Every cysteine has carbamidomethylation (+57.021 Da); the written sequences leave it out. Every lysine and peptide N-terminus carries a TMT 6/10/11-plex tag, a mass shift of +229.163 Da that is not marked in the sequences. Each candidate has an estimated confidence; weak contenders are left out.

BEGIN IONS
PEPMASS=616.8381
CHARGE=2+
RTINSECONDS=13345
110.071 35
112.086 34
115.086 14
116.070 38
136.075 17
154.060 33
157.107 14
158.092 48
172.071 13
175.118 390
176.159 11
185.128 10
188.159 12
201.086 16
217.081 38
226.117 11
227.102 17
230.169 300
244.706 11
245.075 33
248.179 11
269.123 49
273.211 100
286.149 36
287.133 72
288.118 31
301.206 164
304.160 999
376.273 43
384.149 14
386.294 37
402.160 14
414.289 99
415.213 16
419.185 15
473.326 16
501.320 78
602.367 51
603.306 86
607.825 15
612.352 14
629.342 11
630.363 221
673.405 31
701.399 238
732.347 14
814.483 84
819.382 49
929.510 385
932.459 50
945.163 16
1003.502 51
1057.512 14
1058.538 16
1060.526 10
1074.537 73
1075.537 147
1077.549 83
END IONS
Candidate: ALSEALDER, secure, 99%
Modified residues: only the fixed ones; Calculated monoisotopic mass: 1231.6611 Da; Mass error: +0.4 ppm; Bond coverage: 8 of 8; Source protein: Uncharacterized protein (CHLRE_01g034500v5, A0A2K3E742); Residues: 16-24; Measured neutral mass: 1231.662 Da
Fragment ions: 112.086 immonium R-NH3 | 157.107 y1-H2O | 158.092 y1-NH3 | 175.118 y1 | 185.128 int(AL) | 201.086 int(EA) | 217.081 int(SE) | 230.169 cleaved tag | 245.075 int(DE) | 273.211 a1 | 286.149 y2-H2O | 287.133 y2-NH3 | 288.118 int(SEA) | 301.206 b1 | 304.160 y2 | 386.294 a2 | 402.160 y3-NH3 | 414.289 b2 | 419.185 y3 | 473.326 a3 | 501.320 b3 | 602.367 a4 | 603.306 y5 | 607.825 precursor-H2O^2+ | 612.352 b4-H2O | 630.363 b4 | 673.405 a5 | 701.399 b5 | 732.347 y6 | 814.483 b6 | 819.382 y7 | 929.510 b7 | 932.459 y8

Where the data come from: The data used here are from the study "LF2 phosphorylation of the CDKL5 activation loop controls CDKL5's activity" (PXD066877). The biological source of the sample is Chlamydomonas reinhardtii. Sample details: method: TMT 6-plex, Q Exactive Plus. The sample was digested using trypsin. Frag. method: HCD.